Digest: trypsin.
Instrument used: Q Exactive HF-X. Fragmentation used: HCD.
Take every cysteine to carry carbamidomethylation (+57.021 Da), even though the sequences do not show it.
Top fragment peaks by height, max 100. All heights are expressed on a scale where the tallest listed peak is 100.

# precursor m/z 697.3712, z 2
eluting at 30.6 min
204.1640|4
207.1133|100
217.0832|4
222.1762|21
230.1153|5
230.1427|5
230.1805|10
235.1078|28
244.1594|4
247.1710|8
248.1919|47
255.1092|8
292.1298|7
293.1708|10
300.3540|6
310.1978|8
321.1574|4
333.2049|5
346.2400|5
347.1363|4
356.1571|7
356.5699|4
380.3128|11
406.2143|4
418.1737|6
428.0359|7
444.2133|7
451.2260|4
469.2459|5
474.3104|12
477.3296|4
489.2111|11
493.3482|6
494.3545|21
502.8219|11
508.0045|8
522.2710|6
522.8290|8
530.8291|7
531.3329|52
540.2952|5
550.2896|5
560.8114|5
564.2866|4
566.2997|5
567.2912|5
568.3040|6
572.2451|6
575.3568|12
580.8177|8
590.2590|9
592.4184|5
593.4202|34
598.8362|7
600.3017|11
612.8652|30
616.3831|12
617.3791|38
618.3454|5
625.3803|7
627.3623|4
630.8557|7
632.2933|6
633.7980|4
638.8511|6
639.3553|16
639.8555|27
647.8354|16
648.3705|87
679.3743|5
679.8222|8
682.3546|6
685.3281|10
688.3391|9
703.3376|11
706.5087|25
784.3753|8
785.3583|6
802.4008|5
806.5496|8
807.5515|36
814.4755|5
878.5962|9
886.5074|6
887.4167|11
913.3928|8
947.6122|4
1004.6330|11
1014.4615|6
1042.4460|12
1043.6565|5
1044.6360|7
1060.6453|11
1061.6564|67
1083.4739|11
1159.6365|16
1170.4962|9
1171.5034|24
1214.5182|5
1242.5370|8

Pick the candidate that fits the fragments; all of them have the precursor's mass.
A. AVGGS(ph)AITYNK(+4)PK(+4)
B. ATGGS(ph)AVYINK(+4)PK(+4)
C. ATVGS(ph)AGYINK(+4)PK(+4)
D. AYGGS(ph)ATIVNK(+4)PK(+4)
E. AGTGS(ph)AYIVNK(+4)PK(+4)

Option: D; peptide: AYGGS(ph)ATIVNK(+4)PK(+4). Matched b and y ions by option: 3 for A, 4 for B, 3 for C, 10 for D and 6 for E.

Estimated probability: 99%
Ion assignments: 207.1133 [a(2)] | 1061.6564 [y(11)-H3PO4] | 531.3329 [y(11)-H3PO4++] | 248.1919 [y(2)] | 807.5515 [y(7)] | 593.4202 [y(5)] | 612.8652 [y(12)-H3PO4++] | 235.1078 [b(2)] | 706.5087 [y(6)] | 494.3545 [y(4)] | 1159.6365 [y(11)] | 474.3104 [y(9)-H3PO4++] | 380.3128 [y(3)] | 703.3376 [b(8)-H3PO4] | 502.8219 [y(10)-H3PO4++] | 489.2111 [b(6)-H3PO4] | 1004.6330 [y(10)-H3PO4] | 230.1805 [y(2)-H2O] | 878.5962 [y(8)] | 590.2590 [b(7)-H3PO4] | 247.1710 [internal NK(+4)] | 292.1298 [b(3)] | 418.1737 [b(5)-H3PO4] | 346.2400 [internal VNK(+4)] | 802.4008 [b(9)-H3PO4] | 947.6122 [y(9)-H3PO4] | 477.3296 [y(4)-NH3]